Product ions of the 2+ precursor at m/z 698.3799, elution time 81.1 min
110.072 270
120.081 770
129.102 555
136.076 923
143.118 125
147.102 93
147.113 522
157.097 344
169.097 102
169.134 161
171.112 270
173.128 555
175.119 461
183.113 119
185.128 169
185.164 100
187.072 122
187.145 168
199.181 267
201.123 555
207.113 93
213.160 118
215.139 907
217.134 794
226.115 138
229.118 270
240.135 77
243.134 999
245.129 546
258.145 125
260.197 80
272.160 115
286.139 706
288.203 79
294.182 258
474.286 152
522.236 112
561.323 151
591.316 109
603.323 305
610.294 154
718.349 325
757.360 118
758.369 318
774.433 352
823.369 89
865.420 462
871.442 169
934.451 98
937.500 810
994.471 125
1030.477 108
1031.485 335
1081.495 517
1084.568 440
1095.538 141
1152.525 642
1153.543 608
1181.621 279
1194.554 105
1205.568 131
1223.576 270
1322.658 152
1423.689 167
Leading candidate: LTPFYNVSDVIK 0.99
Modified residues: none
Bond coverage: 7 of 11
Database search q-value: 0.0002
Neutral mass: 1394.745 Da
What each peak is:
- immonium Y, 136.076
- b2, 215.139
- y8, 937.500
- immonium F, 120.081
- y1-H2O, 129.102
- y1, 147.113
- y9, 1084.568
- y7, 774.433
- b6-H2O, 718.349
- y10, 1181.621
- b3-H2O, 294.182
- a2, 187.145
- y5, 561.323
- internal PFYN, 522.236
- y10 2+, 591.316
- y2, 260.197

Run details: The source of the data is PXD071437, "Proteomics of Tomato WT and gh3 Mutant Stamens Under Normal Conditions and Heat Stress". The sample comes from Solanum lycopersicum. Experimental condition: strain: Micro-Tom; material: stamens from 10 mm floral buds. Protein digestion was performed with trypsin. The spectra were recorded on Q Exactive.